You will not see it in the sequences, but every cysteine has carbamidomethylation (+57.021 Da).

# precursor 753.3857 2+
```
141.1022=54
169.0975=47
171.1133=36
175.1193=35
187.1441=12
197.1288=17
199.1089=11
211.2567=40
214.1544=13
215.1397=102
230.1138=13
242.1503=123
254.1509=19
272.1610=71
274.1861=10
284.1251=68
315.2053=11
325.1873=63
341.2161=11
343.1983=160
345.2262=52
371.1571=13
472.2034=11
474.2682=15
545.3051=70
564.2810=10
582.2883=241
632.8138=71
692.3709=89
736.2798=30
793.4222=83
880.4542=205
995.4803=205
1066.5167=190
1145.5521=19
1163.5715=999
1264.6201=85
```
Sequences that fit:
1. AGITPADSTFAEAVR	very strong
Elemental formula: C65H104N18O23; Calculated monoisotopic mass: 1504.7522 Da; Matched intensity: 97%; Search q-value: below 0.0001; Residues the ladder does not order: A1-I3
Annotated peaks:
```
141.1022=54 <int(PA-CO)>
169.0975=47 <int(PA)>
171.1133=36 <int(GI)>
175.1193=35 <y1>
187.1441=12 <int(IT-CO)>
197.1288=17 <int(IT-H2O)>
199.1089=11 <int(TP)>
211.2567=40 <?>
214.1544=13 <a3>
215.1397=102 <int(IT)>
230.1138=13 <?>
242.1503=123 <b3>
254.1509=19 <int(GIT-H2O)>
272.1610=71 <int(GIT)>
274.1861=10 <y2>
284.1251=68 <int(PAD)>
315.2053=11 <a4>
325.1873=63 <b4-H2O>
341.2161=11 <?>
343.1983=160 <b4>
345.2262=52 <y3>
371.1571=13 <int(PADS)>
472.2034=11 <int(PADST)>
474.2682=15 <y4>
545.3051=70 <y5>
564.2810=10 <?>
582.2883=241 <y11^2+>
632.8138=71 <y12^2+>
692.3709=89 <y6>
736.2798=30 <?>
793.4222=83 <y7>
880.4542=205 <y8>
995.4803=205 <y9>
1066.5167=190 <y10>
1145.5521=19 <y11-H2O>
1163.5715=999 <y11>
1264.6201=85 <y12>
```

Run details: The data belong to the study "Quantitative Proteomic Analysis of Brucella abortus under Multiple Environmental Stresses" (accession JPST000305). The sample analysed here came from Brucella abortus. Experimental condition: strain: 104-M; material: cells. The digesting enzyme was trypsin. The data come from Q Exactive.